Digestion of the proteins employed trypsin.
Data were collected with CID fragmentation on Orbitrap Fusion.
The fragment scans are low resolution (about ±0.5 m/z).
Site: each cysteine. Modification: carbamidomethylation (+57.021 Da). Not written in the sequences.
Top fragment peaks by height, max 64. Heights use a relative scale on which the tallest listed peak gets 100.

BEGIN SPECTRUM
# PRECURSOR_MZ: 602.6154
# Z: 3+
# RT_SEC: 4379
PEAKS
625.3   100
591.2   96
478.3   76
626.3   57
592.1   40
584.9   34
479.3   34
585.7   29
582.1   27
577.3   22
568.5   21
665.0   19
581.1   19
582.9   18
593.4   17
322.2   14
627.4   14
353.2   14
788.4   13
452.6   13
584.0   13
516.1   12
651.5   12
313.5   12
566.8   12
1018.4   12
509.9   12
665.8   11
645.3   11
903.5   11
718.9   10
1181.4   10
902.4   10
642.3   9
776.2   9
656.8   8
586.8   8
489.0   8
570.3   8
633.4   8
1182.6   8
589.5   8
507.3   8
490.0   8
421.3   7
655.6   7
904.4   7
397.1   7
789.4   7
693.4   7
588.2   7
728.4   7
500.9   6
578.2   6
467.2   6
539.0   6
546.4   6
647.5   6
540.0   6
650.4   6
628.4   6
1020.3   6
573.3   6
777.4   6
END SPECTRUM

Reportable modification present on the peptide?
No, there is none to report.

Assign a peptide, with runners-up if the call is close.
ELQNCMQNYFGVFR, secure

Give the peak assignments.
322.2 = y2, 421.3 = y3, 478.3 = y4, 625.3 = y5, 313.5 = y5²⁺, 788.4 = y6, 902.4 = y7, 516.1 = y8²⁺, 645.3 = b5, 776.2 = b6, 452.6 = b7²⁺, 1018.4 = b8, 509.9 = b8²⁺, 1181.4 = b9, 591.2 = b9²⁺, 665.0 = b10²⁺, 693.4 = b11²⁺, 353.2 = b3-H2O, 467.2 = b4-H2O, 500.9 = b8-H2O²⁺, 777.4 = b6 isotope, 789.4 = y6 isotope

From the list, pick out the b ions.
b5, b6, b7, b8, b9, b10 and b11.

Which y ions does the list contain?
y2, y3, y4, y5, y6, y7 and y8.

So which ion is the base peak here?
m/z 625.3 corresponds to y5, i.e. the last 5 residues (FGVFR), charge 1+.